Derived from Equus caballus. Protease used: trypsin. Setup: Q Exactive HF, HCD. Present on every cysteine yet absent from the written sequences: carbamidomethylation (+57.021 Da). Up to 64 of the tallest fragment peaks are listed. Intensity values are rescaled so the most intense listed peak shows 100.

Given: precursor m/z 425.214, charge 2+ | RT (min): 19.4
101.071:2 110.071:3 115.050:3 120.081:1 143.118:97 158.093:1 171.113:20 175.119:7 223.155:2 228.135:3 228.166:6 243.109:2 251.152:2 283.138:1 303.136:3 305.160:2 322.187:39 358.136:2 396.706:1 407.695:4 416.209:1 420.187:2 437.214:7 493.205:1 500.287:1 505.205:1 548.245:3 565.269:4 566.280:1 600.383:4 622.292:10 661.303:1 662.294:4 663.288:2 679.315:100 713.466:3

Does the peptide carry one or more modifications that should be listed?
No, none.

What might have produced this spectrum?
GLGGQDFR (near certain)

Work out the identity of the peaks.
101.07 -> imm. Q, 115.05 -> GG internal, 120.08 -> imm. F, 143.12 -> a2, 158.09 -> y1-NH3, 171.11 -> b2, 175.12 -> y1, 228.14 -> b3, 243.11 -> GGQ internal, 283.14 -> y4(2+), 303.14 -> y5-NH3(2+), 305.16 -> y2-NH3, 322.19 -> y2, 358.14 -> GGQD internal, 396.71 -> y7(2+), 416.21 -> precursor-H2O(2+), 420.19 -> y3-NH3, 437.21 -> y3, 548.25 -> y4-NH3, 565.27 -> y4, 622.29 -> y5, 661.30 -> y6-H2O, 662.29 -> y6-NH3, 679.32 -> y6

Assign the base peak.
What appears at m/z 679.315 is y6, namely the last 6 residues (GGQDFR), charge 1+.

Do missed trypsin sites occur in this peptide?
Missed cleavages: none.

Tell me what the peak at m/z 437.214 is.
m/z: 437.214 | Ion: y3 | Description: the last 3 residues (DFR), charge 1+

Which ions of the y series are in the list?
y1, y2, y3, y4, y5, y6 and y7.